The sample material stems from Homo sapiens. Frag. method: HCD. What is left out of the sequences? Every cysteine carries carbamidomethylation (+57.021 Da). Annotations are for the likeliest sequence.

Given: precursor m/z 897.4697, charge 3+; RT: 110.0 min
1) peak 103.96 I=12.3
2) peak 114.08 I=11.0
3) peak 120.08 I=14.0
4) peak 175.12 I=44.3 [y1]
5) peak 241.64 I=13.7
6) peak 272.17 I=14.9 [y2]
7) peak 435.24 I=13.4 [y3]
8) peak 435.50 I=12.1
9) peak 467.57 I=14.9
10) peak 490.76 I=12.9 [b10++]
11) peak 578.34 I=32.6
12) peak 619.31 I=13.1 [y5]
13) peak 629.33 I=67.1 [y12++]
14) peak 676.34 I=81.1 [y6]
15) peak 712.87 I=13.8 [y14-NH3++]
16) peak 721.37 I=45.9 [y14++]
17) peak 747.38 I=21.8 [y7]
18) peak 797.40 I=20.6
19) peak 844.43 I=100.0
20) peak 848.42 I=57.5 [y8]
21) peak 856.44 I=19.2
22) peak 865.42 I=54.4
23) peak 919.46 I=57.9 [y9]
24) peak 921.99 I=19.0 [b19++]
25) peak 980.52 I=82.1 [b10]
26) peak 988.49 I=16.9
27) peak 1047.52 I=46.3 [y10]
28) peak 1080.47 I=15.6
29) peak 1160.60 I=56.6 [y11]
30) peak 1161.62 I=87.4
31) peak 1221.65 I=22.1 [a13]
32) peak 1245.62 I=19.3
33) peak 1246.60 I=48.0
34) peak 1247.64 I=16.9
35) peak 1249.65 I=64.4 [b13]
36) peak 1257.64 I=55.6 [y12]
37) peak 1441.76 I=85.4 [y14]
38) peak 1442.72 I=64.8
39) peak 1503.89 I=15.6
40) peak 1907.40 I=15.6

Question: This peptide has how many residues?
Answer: Its length is 27 residues.

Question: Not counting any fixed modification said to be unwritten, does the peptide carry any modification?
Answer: None.

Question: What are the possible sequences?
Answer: SRPTPAPTATPTAPSPLQATAGPSYPR, confident, 99%

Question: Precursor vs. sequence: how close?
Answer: Against the calculated m/z of 897.4681, the error is +1.8 ppm.

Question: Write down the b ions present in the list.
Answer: b10, b13 and b19.